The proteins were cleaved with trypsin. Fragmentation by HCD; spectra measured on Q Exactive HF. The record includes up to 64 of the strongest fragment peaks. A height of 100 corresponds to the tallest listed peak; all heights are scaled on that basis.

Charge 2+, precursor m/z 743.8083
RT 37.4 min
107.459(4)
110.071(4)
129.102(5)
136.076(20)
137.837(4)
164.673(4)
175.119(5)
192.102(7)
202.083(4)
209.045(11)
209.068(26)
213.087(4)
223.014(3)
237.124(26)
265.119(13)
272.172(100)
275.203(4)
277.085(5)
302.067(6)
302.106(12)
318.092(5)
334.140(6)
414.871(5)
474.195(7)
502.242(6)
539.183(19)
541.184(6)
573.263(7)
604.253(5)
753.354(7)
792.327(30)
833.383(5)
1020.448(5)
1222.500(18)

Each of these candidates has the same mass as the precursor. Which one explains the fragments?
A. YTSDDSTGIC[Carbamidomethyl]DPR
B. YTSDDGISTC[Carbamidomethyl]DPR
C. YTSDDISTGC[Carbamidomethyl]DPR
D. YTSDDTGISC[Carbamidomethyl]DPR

Candidate C: YTSDDISTGC[Carbamidomethyl]DPR.

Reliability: 0.99
What each peak is: y2 = 272.17, y7 = 792.33, a2 = 237.12, immonium Y = 136.08, y11 = 1222.50, b2 = 265.12, b3-H2O = 334.14, int SDD = 318.09, y1 = 175.12, y9 = 1020.45, y5 = 604.25, int DP = 213.09